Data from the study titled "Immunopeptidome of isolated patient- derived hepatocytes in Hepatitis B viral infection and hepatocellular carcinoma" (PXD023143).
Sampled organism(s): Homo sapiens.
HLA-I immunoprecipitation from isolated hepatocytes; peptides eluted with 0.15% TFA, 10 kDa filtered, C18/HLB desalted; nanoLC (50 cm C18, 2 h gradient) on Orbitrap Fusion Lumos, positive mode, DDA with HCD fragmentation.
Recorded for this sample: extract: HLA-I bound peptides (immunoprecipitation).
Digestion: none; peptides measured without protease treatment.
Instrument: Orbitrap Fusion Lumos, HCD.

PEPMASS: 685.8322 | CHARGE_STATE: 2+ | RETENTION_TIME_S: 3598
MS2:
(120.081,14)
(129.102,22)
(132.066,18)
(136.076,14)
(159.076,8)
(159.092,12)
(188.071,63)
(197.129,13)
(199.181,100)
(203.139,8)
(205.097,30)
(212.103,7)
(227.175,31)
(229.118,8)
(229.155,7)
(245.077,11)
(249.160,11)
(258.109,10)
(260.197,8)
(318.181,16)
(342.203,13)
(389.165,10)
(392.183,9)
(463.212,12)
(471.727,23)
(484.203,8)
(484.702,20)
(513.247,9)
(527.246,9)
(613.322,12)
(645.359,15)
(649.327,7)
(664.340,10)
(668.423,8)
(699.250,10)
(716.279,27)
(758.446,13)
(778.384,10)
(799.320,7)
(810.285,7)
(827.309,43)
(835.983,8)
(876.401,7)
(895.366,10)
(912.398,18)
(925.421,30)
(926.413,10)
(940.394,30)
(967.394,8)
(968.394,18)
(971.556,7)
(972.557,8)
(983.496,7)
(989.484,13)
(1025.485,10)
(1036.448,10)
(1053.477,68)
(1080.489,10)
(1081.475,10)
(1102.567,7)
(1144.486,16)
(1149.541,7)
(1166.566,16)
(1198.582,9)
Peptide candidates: {"LIDANHNM(ox)QIW": 0.99}
Modified residues: oxidation on M8
Precursor mass error: +3.6 ppm
Explained intensity: 42%
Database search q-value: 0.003
Residues whose order the peaks leave open: A4-H6
Assigned peaks:
| m/z | ion |
|---|---|
| 159.092 | Imm-W |
| 199.181 | a2 |
| 205.097 | y1 |
| 227.175 | b2 |
| 318.181 | y2 |
| 342.203 | b3 |
| 463.212 | b8²⁺ |
| 527.246 | b9²⁺ |
| 664.340 | b6 |
| 778.384 | b7 |
| 925.421 | b8 |
| 989.484 | b9-CH4SO |
| 1025.485 | a9 |
| 1036.448 | b9-NH3 |
| 1053.477 | b9 |
| 1080.489 | y9-CH4SO |
| 1102.567 | b10-CH4SO |
| 1144.486 | y9 |
| 1149.541 | b10-NH3 |
| 1166.566 | b10 |